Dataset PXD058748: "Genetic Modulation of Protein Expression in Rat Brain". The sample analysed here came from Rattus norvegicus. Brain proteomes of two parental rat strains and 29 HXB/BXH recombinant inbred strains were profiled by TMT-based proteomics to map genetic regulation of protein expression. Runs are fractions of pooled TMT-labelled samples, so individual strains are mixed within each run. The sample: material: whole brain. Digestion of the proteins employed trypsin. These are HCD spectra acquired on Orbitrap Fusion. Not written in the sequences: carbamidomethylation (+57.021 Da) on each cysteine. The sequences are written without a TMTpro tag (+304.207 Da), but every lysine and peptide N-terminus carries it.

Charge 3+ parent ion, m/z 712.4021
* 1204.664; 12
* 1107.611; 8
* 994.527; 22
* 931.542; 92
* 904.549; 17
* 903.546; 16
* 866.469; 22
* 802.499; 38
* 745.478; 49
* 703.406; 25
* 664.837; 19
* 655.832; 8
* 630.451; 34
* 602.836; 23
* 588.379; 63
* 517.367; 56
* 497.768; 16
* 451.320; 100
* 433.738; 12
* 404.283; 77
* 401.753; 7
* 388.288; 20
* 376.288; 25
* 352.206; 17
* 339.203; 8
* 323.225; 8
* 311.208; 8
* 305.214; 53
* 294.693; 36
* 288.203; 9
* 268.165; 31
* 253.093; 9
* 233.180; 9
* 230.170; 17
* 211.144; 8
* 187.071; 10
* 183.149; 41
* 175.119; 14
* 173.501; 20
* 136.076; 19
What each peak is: 451.32 (y1), 588.38 (y2), 294.69 (y2 2+), 703.41 (y3), 352.21 (y3 2+), 866.47 (y4), 433.74 (y4 2+), 994.53 (y6), 497.77 (y6 2+), 1107.61 (y7), 1204.66 (y8), 602.84 (y8 2+), 404.28 (b1), 517.37 (b2), 630.45 (b3), 745.48 (b4), 802.50 (b5), 931.54 (b6), 376.29 (a1), 903.55 (a6), 183.15 (internal-PI-CO), 187.07 (internal-GE), 211.14 (internal-PI), 253.09 (internal-DH), 268.17 (internal-PIG), 339.20 (internal-PIGA), 136.08 (immonium Y), 305.21 (whole tag), 904.55 (a6 isotope)
First choice: VLLDGEPIGAYDHK, near certain, 99%
Modified residues: only the fixed ones | Formula: C85[13C]14H157N19[15N]4O28 | Error: -3.5 ppm | Matched intensity: 87% | Bonds covered: 12 of 13 | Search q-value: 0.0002 | Protein's organism: Rattus norvegicus | Order not shown by the fragments: G9-A10